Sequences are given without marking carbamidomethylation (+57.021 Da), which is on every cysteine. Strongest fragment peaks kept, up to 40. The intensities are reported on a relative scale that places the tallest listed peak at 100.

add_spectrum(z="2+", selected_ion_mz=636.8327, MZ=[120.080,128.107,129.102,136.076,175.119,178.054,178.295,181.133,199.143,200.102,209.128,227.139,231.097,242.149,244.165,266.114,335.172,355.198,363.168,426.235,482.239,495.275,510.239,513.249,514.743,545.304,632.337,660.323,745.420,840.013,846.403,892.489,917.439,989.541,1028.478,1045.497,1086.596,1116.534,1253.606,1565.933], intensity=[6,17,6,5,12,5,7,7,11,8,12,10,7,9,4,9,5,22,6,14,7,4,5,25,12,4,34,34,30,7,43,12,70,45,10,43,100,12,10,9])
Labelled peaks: y(1) (175.119), y(5) (545.304), y(6) (632.337), y(7) (745.420), y(8) (892.489), y(9) (989.541), y(9)++ (495.275), y(10) (1086.596), b(3)-H2O (266.114), b(4)-H2O (363.168), b(5)-H2O (510.239), internal-AAV (242.149), Imm-F (120.080)
Proposed peptide: EGPPFISEAAVR
Reliability: 0.99
Modified residues: none; Error: -0.1 ppm; Explained intensity: 40%; Bonds covered: 7 of 11; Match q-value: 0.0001; Source protein: ER membrane protein complex subunit 6 (Emc6, Q9CQW0); Protein positions: 9-20; Order not fixed by the main ion series: E1-G2, E8-V11

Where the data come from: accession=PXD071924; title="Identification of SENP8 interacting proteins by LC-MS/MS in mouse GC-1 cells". Organism: Mus musculus. The study asks which proteins interact with the deneddylase SENP8 in the mouse spermatogonial cell line GC-1. Flag-tagged SENP8 was overexpressed and pulled down with anti-Flag beads, and the pull-down was compared with a negative control pull-down by label-free LC-MS/MS. Sample conditions: strain: GC-1 spermatogonial cell line; material: cell lysate; genotype: Flag-SENP8 overexpression; extract: anti-Flag immunoprecipitation, in-gel digest. Proteolysis: trypsin. Instrument for these spectra: Orbitrap Fusion Lumos. Fragment m/z values are singly charged equivalents where a charge could be assigned, and as recorded otherwise.